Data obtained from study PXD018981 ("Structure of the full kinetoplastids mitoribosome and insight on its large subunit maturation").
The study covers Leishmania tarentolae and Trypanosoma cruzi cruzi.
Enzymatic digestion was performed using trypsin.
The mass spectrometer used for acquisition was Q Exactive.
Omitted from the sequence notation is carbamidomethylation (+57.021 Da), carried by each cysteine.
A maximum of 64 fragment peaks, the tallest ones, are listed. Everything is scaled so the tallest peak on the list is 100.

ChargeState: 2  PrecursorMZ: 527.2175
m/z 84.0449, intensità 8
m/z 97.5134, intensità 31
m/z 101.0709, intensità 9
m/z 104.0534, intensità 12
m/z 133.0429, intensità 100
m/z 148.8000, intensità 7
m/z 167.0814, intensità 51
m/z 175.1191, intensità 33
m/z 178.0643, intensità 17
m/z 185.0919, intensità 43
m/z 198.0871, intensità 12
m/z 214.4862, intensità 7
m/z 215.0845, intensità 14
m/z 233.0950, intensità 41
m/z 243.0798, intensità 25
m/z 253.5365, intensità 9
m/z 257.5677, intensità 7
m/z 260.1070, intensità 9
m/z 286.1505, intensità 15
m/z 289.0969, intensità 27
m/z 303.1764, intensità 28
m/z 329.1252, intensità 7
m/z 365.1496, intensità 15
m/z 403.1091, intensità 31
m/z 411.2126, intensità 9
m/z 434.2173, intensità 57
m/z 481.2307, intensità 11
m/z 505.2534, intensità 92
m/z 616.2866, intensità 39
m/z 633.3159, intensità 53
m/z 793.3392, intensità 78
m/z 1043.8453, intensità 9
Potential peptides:
- EMCQAMQR, probability 99%
Calculated monoisotopic mass: 1052.4202 Da; Precursor error: +0.3 ppm; Matched intensity: 72%; Cleavages seen: 6 of 7; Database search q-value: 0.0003; Stretches of unproven order: E1-M2
Fragment annotation:
- 175.1191: y1
- 303.1764: y2
- 434.2173: y3
- 505.2534: y4
- 633.3159: y5
- 793.3392: y6
- 286.1505: y2-NH3
- 616.2866: y5-NH3
- 243.0798: b2-H2O
- 403.1091: b3-H2O
- 233.0950: a2
- 260.1070: int. MQ
- 289.0969: int. CQ
- 84.0449: imm E-H2O
- 101.0709: imm Q
- 104.0534: imm M
- 133.0429: imm C(cam)